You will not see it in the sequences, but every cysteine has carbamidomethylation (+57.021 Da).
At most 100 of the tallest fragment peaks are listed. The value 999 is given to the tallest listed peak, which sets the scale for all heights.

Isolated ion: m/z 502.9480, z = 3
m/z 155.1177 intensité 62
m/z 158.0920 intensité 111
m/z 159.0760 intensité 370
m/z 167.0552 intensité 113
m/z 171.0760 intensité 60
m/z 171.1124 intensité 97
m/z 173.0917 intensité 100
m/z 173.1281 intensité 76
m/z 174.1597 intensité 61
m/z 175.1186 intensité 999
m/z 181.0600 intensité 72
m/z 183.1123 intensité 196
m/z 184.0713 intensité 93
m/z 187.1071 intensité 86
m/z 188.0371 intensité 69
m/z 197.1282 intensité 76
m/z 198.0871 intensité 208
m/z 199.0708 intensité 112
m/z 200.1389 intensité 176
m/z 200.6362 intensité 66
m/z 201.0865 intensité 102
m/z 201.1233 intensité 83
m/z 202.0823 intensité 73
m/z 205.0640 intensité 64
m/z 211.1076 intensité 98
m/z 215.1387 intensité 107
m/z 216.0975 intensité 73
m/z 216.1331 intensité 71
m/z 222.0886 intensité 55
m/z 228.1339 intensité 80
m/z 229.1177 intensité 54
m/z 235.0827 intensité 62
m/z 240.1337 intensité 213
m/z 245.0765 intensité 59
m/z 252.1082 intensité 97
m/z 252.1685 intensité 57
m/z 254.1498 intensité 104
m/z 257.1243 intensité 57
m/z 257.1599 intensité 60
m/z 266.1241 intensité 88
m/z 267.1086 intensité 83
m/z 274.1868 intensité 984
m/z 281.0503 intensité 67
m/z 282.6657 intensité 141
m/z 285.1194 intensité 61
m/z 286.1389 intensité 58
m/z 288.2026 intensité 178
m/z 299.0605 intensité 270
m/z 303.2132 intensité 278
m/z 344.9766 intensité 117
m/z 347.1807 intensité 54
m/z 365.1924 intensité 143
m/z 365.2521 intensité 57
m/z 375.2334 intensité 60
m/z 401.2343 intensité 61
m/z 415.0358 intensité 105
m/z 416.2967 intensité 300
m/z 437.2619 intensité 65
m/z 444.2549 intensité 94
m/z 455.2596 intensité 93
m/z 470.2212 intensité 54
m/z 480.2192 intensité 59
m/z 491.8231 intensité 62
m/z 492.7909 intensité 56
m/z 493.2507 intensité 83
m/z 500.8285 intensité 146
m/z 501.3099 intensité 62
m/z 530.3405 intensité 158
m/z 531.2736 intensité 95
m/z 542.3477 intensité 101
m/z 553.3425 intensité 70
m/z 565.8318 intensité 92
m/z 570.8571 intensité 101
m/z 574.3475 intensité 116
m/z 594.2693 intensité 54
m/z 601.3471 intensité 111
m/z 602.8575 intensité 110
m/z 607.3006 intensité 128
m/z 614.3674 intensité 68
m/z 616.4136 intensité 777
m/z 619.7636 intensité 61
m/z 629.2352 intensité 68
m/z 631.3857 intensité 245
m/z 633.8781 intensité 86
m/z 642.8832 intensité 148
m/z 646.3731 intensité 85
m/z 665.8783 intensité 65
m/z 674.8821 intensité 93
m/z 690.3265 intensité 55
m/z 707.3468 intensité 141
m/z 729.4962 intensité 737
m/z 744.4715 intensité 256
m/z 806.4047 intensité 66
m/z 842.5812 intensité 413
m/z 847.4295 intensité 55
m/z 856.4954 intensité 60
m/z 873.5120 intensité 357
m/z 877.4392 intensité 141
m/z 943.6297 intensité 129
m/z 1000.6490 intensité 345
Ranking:
#1 GTGSGM(+15.99)GTLLISKIR [0.50]
#2 GTGSGM(+15.99)GTLLLSKIR [0.50]
Peak assignments for the leading candidate:
- y1-NH3, 158.0920
- b2, 159.0760
- internal IS-CO, 173.1281
- y1, 175.1186
- internal IS-H2O, 183.1123
- internal GSG-H2O, 184.0713
- internal TL-H2O, 197.1282
- b3-H2O, 198.0871
- y3-NH3^2+, 200.1389
- internal IS, 201.1233
- internal GSG, 202.0823
- internal GM(+15.99), 205.0640
- internal TL, 215.1387
- b3, 216.0975
- internal SK, 216.1331
- y4^2+, 252.1685
- b4-H2O, 285.1194
- y2, 288.2026
- y6^2+, 365.2521
- y3, 416.2967
- y9-H2O^2+, 491.8231
- y9^2+, 500.8285
- y10-CH4SO^2+, 542.3477
- y10-NH3^2+, 565.8318
- y11-CH4SO^2+, 570.8571
- y10^2+, 574.3475
- y11^2+, 602.8575
- y5, 616.4136
- y13-CH4SO^2+, 642.8832
- y12^2+, 646.3731
- y13-H2O^2+, 665.8783
- y13^2+, 674.8821
- y6, 729.4962
- y7, 842.5812
- y8, 943.6297
- y9, 1000.6490

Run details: Species in the dataset: Homo sapiens and Doryteuthis pealeii. Protease used: trypsin. Peptides were fragmented with HCD and the spectra were recorded on Orbitrap Exploris 480.